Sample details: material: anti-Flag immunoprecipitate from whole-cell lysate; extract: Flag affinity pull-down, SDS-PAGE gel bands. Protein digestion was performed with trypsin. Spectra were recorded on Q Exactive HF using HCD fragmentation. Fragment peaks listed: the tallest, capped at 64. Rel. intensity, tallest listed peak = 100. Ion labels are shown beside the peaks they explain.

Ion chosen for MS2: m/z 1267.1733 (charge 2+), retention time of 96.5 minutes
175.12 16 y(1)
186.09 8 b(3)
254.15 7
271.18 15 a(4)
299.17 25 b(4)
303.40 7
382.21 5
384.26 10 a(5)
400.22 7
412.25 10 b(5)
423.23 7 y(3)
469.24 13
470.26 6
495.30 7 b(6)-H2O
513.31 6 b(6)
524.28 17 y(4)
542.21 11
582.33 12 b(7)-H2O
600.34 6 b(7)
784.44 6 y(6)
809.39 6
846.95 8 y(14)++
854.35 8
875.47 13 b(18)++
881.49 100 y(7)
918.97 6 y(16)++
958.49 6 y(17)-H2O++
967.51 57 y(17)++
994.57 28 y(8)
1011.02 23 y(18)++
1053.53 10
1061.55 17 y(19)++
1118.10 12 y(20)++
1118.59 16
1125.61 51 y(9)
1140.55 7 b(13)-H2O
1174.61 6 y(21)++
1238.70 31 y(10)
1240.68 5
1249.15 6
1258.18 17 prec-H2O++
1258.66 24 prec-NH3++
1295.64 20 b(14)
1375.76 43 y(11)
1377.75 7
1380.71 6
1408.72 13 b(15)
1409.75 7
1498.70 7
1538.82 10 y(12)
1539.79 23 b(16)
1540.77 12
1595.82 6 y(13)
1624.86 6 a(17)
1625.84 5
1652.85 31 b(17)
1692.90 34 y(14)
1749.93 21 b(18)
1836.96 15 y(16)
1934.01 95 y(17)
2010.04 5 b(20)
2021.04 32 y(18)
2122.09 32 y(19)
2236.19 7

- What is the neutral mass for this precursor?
  By the relation M = (m/z − 1.00728) × 2, M is 2532.332 Da.

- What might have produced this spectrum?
  - GGALLTSPSGPGYHIMLPFITTFR | confident, 99%

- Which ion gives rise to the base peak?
  m/z 881.49 corresponds to y(7), i.e. the last 7 residues (PFITTFR), charge 1+.

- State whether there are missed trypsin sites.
  No.

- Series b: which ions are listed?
  b3, b4, b5, b6, b7, b14, b15, b16, b17, b18 and b20.